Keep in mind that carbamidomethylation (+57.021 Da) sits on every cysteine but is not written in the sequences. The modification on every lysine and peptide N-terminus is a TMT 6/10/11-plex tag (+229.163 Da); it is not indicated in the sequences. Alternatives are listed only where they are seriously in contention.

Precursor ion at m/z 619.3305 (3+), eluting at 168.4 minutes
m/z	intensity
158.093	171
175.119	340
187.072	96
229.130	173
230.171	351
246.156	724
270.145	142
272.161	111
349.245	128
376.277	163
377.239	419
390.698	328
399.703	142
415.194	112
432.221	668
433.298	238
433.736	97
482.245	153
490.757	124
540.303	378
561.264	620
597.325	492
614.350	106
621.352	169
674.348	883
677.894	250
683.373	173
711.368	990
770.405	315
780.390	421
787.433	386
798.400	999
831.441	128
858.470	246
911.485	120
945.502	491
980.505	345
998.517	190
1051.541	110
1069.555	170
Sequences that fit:
- FYGNSLSAILEGEAR | high, 99%
Modified residues: only the fixed ones
Formula: C80[13C]4H131N20[15N]O26
Intensity explained: 84%
Bond coverage: 13 of 14
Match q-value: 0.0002
From protein: Oxysterol-binding protein-related protein 8 (OSBPL8, Q9BZF1)
Position in protein: 542-556
Taxon: Homo sapiens
Neutral mass: 1854.970 Da
Assigned peaks: 158.093 (y1-17), 175.119 (y1), 187.072 (internal EG), 229.130 (y2-17), 230.171 (tag ion), 246.156 (y2), 272.161 (internal LSA), 349.245 (a1), 377.239 (b1), 415.194 (y4-17), 432.221 (y4), 540.303 (b2), 561.264 (y5), 597.325 (b3), 674.348 (y6), 683.373 (a4), 711.368 (b4), 770.405 (y7-17), 780.390 (b5-18), 787.433 (y7), 798.400 (b5), 858.470 (y8), 911.485 (b6), 945.502 (y9), 980.505 (b7-18), 998.517 (b7), 1051.541 (b8-18), 1069.555 (b8)

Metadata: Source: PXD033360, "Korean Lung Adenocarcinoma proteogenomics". Source organism: Homo sapiens. Sample details: material: lung tissue; clinical group: never-smoker lung adenocarcinoma without EGFR or ALK alteration; extract: tryptic peptides, high-pH reversed-phase fraction, global proteome; fraction: 9. Digest: trypsin. Instrument: Q Exactive; fragmentation: HCD.